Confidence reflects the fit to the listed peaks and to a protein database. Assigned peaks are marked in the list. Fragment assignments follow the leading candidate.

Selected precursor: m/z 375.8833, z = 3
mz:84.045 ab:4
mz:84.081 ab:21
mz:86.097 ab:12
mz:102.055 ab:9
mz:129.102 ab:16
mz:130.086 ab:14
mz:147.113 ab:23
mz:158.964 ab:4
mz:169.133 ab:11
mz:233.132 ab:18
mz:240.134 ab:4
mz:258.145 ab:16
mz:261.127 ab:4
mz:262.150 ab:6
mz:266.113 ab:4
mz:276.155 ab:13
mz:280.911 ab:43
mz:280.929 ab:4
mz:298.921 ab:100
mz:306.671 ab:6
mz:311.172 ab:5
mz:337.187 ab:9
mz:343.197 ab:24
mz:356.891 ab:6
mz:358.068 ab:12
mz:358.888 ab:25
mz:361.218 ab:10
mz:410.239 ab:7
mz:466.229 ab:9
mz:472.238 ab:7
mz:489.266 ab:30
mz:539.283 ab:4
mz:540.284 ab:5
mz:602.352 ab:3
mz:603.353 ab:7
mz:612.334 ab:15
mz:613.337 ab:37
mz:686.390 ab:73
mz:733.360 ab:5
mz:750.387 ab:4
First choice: no confident match
Measured neutral mass: 1124.628 Da

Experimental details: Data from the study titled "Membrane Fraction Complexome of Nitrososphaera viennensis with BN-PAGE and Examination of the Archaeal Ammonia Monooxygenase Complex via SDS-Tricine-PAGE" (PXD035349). The origin of the sample is Nitrososphaera viennensis EN76. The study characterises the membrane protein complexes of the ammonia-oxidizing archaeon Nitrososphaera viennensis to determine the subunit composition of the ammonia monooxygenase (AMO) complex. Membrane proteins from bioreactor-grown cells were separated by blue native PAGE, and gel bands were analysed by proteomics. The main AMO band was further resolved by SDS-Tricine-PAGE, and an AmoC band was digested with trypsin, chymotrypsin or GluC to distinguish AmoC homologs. Sample conditions: strain: EN76; material: membrane fraction; medium: freshwater medium with ammonium chloride and pyruvate; setting: continuous bioreactor culture; extract: n-dodecyl-beta-D-maltoside solubilised membrane proteins, gel bands. Digestion was done with trypsin. The instrument in this experiment was Q Exactive HF. Where isotope peaks gave a fragment's charge, it was converted to its singly charged m/z.